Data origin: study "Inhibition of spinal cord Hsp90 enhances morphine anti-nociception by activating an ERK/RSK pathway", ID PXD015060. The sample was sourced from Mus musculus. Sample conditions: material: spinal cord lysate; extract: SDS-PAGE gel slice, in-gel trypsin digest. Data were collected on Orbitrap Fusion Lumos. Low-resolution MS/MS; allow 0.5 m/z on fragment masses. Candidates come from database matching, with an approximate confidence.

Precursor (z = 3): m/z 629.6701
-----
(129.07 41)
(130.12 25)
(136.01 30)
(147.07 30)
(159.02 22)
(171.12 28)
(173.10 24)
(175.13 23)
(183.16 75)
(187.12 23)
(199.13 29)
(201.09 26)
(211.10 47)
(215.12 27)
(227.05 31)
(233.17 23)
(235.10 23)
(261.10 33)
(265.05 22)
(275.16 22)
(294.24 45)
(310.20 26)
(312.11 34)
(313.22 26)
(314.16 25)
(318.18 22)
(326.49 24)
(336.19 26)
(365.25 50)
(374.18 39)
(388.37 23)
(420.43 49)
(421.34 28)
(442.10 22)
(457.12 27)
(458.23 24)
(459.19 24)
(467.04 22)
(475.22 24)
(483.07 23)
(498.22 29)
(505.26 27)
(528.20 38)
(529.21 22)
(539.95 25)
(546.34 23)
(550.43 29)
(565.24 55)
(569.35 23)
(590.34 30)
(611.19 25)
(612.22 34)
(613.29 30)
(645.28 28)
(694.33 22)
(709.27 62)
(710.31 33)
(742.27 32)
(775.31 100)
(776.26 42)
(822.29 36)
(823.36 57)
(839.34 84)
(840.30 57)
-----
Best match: M[Oxidation]LLMM[Oxidation]GLLLPLTYAM[Oxidation]K
Certainty: leaning, 80%
Alternatives: M[Oxidation]LLM[Oxidation]MGLLLPLTYAM[Oxidation]K - doubtful, 15%
Localization is not certain.
Species: Mus musculus
Precursor neutral mass: 1885.988 Da
Explained peaks (first sequence): 147.07 -> y1 | 294.24 -> y2 | 365.25 -> y3 | 183.16 -> y3++ | 528.20 -> y4 | 742.27 -> y6 | 839.34 -> y7 | 590.34 -> y10++ | 261.10 -> b2 | 374.18 -> b3 | 505.26 -> b4 | 709.27 -> b6 | 822.29 -> b7 | 129.07 -> y1-H2O | 611.19 -> y5-H2O | 233.17 -> a2 | 136.01 -> immonium Y | 710.31 -> b6 M+1 | 840.30 -> y7 M+1